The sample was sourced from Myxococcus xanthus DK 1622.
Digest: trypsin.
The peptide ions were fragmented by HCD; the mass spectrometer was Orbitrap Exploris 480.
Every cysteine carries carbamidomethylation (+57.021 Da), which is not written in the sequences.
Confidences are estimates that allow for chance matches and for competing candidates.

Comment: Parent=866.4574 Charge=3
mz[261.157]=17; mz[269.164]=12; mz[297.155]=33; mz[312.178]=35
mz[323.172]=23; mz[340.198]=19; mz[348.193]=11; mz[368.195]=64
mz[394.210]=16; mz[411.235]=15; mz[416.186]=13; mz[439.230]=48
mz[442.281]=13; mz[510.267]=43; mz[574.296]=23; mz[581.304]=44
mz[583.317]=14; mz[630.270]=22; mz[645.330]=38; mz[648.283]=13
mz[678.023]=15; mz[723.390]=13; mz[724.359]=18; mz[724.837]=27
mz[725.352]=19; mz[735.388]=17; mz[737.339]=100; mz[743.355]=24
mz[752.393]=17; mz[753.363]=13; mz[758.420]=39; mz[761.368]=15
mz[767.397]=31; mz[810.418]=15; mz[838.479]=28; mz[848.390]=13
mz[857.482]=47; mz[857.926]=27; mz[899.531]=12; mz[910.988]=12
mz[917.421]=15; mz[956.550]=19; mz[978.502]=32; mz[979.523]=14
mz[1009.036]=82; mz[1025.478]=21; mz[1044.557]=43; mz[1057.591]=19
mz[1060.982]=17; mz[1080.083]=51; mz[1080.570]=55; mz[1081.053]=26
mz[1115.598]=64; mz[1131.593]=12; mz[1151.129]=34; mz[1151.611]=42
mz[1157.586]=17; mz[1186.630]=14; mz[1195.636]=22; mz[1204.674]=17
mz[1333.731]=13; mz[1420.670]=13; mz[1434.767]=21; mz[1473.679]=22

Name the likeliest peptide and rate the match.
1. AGPAAAAAPVEEKTEFTVVLANAGANK [almost certain, 99%]

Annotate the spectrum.
y2 261.157, y6 574.296, y7 645.330, y7²⁺ 323.172, y8 758.420, y9 857.482, y10 956.550, y11 1057.591, y12 1204.674, y13 1333.731, y14 1434.767, y17²⁺ 910.988, y19²⁺ 1009.036, y20²⁺ 1044.557, y21²⁺ 1080.083, y22²⁺ 1115.598, y23²⁺ 1151.129, y24²⁺ 1186.630, b4 297.155, b5 368.195, b6 439.230, b7 510.267, b8 581.304, a4 269.164, a5 340.198, a6 411.235, internal FTV 348.193

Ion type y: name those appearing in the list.
y2, y6, y7, y8, y9, y10, y11, y12, y13, y14, y17, y19, y20, y21, y22, y23 and y24.

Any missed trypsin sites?
1, namely after K13.

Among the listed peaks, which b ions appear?
b4, b5, b6, b7 and b8.